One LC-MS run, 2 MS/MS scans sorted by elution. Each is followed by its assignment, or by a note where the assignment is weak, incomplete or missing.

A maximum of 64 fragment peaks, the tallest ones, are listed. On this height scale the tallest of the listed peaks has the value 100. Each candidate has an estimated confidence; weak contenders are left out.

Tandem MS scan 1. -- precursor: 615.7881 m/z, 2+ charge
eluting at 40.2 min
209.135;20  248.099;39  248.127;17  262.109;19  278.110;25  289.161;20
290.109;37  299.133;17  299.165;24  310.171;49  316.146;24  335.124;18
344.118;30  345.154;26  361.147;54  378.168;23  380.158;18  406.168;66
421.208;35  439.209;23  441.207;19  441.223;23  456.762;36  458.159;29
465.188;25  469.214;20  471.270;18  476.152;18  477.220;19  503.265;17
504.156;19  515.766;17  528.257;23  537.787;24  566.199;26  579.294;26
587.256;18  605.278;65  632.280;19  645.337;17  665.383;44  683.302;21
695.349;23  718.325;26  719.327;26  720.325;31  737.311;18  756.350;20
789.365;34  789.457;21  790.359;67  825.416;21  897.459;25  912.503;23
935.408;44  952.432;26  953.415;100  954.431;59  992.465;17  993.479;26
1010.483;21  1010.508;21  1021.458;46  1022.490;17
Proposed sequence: (cam)-YNAC(cam)ILEYK (confidence 60%)
Peak identities:
209.135;20 [?]  248.099;39 [?]  248.127;17 [?]  262.109;19 [?]  278.110;25 [?]  289.161;20 [?]
290.109;37 [?]  299.133;17 [?]  299.165;24 [?]  310.171;49 [y2]  316.146;24 [?]  335.124;18 [?]
344.118;30 [?]  345.154;26 [?]  361.147;54 [?]  378.168;23 [a3]  380.158;18 [?]  406.168;66 [b3]
421.208;35 [y3-H2O]  439.209;23 [y3]  441.207;19 [?]  441.223;23 [?]  456.762;36 [?]  458.159;29 [?]
465.188;25 [?]  469.214;20 [?]  471.270;18 [?]  476.152;18 [?]  477.220;19 [?]  503.265;17 [?]
504.156;19 [?]  515.766;17 [?]  528.257;23 [?]  537.787;24 [?]  566.199;26 [b4]  579.294;26 [?]
587.256;18 [?]  605.278;65 [?]  632.280;19 [?]  645.337;17 [?]  665.383;44 [y5]  683.302;21 [?]
695.349;23 [?]  718.325;26 [?]  719.327;26 [?]  720.325;31 [?]  737.311;18 [?]  756.350;20 [?]
789.365;34 [?]  789.457;21 [?]  790.359;67 [?]  825.416;21 [y6]  897.459;25 [?]  912.503;23 [?]
935.408;44 [?]  952.432;26 [?]  953.415;100 [?]  954.431;59 [?]  992.465;17 [y8-H2O]  993.479;26 [y8-NH3]
1010.483;21 [?]  1010.508;21 [y8]  1021.458;46 [?]  1022.490;17 [?]

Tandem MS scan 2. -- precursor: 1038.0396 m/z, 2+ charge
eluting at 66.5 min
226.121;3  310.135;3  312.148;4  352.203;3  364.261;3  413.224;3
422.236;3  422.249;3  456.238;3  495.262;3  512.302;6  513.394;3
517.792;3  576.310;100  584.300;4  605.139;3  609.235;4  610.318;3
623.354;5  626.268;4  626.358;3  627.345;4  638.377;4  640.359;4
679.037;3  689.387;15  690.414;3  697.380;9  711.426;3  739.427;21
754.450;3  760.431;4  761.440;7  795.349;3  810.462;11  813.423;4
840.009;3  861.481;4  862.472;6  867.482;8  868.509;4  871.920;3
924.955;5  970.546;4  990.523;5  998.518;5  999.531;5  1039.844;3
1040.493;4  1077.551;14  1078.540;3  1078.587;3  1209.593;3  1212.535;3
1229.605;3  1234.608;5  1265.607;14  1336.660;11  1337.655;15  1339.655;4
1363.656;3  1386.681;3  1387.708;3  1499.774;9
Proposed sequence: unassigned

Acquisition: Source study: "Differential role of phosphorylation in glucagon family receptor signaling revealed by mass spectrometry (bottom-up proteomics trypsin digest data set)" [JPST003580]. Source organism: Homo sapiens. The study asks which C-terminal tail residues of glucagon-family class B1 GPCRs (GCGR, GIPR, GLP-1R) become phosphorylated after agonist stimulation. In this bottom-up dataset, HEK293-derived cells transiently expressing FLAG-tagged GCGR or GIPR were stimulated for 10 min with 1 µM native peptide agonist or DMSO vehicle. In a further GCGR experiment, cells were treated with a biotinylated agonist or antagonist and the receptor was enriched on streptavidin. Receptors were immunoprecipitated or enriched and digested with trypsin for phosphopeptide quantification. FreeStyle 293-F lysates; anti-FLAG (or streptavidin) enrichment on AssayMap Bravo; reduction, alkylation, trypsin/Lys-C digest; nanoElute C18 80 min gradient on timsTOF Pro, DDA-PASEF and DIA-PASEF; Mascot search and Skyline quantification. Recorded for this sample: strain: FreeStyle 293-F; material: cells; treatment: vehicle (DMSO); time: 10 min. The proteins underwent trypsin digestion.